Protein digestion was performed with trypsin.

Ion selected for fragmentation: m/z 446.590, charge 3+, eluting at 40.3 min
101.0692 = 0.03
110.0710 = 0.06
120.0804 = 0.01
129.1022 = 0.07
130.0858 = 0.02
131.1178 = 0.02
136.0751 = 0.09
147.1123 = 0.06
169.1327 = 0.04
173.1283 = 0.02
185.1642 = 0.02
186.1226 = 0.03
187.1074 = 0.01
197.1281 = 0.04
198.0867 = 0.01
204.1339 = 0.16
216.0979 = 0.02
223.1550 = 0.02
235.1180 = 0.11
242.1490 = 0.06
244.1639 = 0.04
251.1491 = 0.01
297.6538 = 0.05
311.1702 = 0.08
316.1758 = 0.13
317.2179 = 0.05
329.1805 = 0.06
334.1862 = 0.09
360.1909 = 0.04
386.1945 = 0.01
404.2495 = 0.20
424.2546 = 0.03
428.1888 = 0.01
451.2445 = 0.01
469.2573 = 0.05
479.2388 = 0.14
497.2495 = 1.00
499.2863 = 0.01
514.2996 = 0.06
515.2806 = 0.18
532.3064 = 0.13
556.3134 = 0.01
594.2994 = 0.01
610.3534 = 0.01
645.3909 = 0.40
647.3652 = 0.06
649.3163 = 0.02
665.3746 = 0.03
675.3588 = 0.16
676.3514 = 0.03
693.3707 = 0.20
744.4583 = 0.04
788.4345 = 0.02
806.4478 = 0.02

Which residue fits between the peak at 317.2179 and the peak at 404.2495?
The distance between the peaks is 87.0316, which fits the residue mass of serine (S), 87.0320.

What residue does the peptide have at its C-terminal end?
K = lysine.

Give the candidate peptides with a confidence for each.
HPVYPVLQSIGK
Estimated probability: 0.99
Also possible: none in contention

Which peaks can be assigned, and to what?
147.11 [y1], 204.13 [y2], 317.22 [y3], 404.25 [y4], 532.31 [y5], 645.39 [y6], 744.46 [y7], 235.12 [b2], 334.19 [b3], 497.25 [b4], 594.30 [b5], 297.65 [b5 2+], 693.37 [b6], 806.45 [b7], 129.10 [y1-H2O], 130.09 [y1-NH3], 186.12 [y2-H2O], 187.11 [y2-NH3], 514.30 [y5-H2O], 515.28 [y5-NH3], 316.18 [b3-H2O], 479.24 [b4-H2O], 675.36 [b6-H2O], 469.26 [a4], 665.37 [a6], 169.13 [int PV-CO], 197.13 [int PV], 198.09 [int QS-H2O], 216.10 [int QS], 242.15 [int LQ], 311.17 [int LQS-H2O], 329.18 [int LQS], 360.19 [int PVY], 556.31 [int PVYPV], 101.07 [immonium Q], 110.07 [immonium H], 136.08 [immonium Y]

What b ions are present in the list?
b2, b3, b4, b5, b6 and b7.

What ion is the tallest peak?
The peak at m/z 497.2495 is b4: the first 4 residues (HPVY), charge 1+.